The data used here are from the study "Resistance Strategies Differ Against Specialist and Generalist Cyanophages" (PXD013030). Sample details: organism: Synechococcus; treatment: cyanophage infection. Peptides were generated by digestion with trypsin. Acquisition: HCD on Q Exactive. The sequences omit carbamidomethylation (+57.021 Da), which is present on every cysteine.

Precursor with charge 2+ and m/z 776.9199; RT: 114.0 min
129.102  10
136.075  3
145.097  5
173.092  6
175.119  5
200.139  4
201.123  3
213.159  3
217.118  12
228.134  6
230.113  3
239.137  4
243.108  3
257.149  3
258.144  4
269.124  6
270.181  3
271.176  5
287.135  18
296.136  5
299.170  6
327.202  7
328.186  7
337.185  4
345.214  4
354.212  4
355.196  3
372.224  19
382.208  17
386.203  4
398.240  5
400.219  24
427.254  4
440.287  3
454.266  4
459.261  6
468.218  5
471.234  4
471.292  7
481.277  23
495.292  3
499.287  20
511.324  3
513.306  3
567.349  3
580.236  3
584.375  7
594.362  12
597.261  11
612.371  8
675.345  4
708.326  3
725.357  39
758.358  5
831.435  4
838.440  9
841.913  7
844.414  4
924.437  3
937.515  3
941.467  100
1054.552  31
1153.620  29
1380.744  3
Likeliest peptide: TAGGIVLPGNAQEKPT
P(correct): 99%
Alternative assignments: -
PTMs: none
Chemical formula: C67H113N19O23
Calculated monoisotopic mass: 1551.8257 Da
Cleavages seen: 9 of 15
Neutral mass: 1551.825 Da
Order taken from the database: T1-A2, G9-E13, P15-T16
Marked peaks: 145.10 is a2 | 173.09 is b2 | 213.16 is internal-IV | 217.12 is y2 | 228.13 is internal-GGI | 230.11 is b3 | 243.11 is internal-GNA | 258.14 is internal-EK | 269.12 is b4-H2O | 270.18 is internal-GIV | 287.14 is b4 | 299.17 is internal-AGGI | 327.20 is y3-H2O | 328.19 is y3-NH3 | 337.19 is internal-EKP-H2O | 345.21 is y3 | 355.20 is internal-EKP | 372.22 is a5 | 382.21 is b5-H2O | 386.20 is internal-QEK | 400.22 is b5 | 468.22 is internal-PGNAQ | 471.23 is y9²⁺ | 471.29 is a6 | 481.28 is b6-H2O | 499.29 is b6 | 584.38 is a7 | 594.36 is b7-H2O | 597.26 is internal-PGNAQE | 612.37 is b7 | 844.41 is y8 | 924.44 is y9-NH3 | 941.47 is y9 | 1054.55 is y10 | 1153.62 is y11 | 1380.74 is y14